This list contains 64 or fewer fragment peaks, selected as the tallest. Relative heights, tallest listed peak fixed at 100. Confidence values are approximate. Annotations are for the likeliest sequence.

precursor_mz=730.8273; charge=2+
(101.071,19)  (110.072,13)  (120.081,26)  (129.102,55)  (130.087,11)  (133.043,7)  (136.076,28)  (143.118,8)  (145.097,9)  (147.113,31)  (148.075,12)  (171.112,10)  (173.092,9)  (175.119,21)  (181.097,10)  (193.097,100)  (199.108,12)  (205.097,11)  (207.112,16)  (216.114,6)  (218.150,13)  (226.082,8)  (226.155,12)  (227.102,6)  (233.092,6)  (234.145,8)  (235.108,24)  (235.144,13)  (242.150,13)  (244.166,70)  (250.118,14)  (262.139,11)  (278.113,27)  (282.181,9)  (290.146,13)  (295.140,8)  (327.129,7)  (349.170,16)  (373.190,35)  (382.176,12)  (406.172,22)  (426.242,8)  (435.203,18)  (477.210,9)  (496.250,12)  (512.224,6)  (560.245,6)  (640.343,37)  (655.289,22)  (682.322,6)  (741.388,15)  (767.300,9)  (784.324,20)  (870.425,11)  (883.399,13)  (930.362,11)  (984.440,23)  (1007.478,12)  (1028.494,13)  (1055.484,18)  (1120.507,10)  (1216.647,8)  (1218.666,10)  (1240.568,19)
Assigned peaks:
* 147.11 = y1
* 435.20 = y3
* 655.29 = y5
* 784.32 = y6
* 883.40 = y7
* 984.44 = y8
* 1055.48 = y9
* 1240.57 = y11
* 278.11 = b2
* 406.17 = b3
* 477.21 = b4
* 129.10 = y1-H2O
* 130.09 = y1-NH3
* 767.30 = y6-NH3
* 560.25 = b5-H2O
* 193.10 = a1
* 250.12 = a2
* 101.07 = immonium Q
* 133.04 = immonium C(cam)
* 136.08 = immonium Y
First choice: [+57.0215]-YGQATVEGYC[+57.0215]QK, strong
PTMs: carbamidomethylation on the N-terminus and carbamidomethylation on C10; Molecular formula: C62H93N17O22S; Calculated mass: 1459.6402 Da; Intensity explained: 44%; Cleavages seen: 9 of 11; Source protein: Phosphoacetylglucosamine mutase (Pgm3, Q9CYR6); Taxon: Mus musculus; Observed mass: 1459.640 Da

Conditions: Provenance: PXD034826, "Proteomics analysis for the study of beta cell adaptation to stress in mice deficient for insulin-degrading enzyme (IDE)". Sample source (organism): Mus musculus. The sample: strain: NOD; material: pancreatic islets. Proteins were subjected to digestion with trypsin. The spectra were recorded on timsTOF. Multiply charged fragments may be listed at their singly charged m/z, since the data were charge-deconvoluted.